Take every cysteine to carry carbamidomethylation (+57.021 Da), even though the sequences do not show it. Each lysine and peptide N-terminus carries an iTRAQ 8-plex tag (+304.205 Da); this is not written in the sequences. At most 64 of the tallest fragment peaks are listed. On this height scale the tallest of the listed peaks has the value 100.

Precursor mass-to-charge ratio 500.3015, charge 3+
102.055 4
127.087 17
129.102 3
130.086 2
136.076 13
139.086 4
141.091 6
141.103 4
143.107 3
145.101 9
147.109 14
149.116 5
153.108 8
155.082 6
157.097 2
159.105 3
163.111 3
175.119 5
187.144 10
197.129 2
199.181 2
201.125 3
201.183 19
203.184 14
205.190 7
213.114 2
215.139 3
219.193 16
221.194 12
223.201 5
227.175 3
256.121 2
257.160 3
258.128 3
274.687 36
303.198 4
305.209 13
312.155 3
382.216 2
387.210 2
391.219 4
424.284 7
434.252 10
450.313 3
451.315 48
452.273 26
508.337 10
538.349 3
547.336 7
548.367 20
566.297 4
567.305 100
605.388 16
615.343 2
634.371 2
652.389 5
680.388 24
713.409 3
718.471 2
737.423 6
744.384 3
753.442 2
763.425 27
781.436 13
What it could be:
- FDITIGPK, probability 0.90
Modified residues: only the fixed ones; Error: -12.6 ppm; Bonds covered: 7 of 7; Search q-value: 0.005; Measured neutral mass: 1497.883 Da
Labelled peaks:
m/z 127.087: internal-GP-CO
m/z 155.082: internal-GP
m/z 187.144: internal-IT-CO
m/z 197.129: internal-IT-H2O
m/z 215.139: internal-IT
m/z 274.687: y2++
m/z 303.198: y3++
m/z 305.209: cleaved tag
m/z 424.284: a1
m/z 451.315: y1
m/z 452.273: b1
m/z 548.367: y2
m/z 567.305: b2
m/z 605.388: y3
m/z 652.389: a3
m/z 680.388: b3
m/z 718.471: y4
m/z 753.442: a4
m/z 763.425: b4-H2O
m/z 781.436: b4

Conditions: The sample is from Capra hircus. Conditions of this sample: strain: Anhui white goat; material: ovary; itraq mix: prepubertal and pubertal ovaries. Enzymatic digestion was performed using trypsin. The instrument used was Q Exactive HF.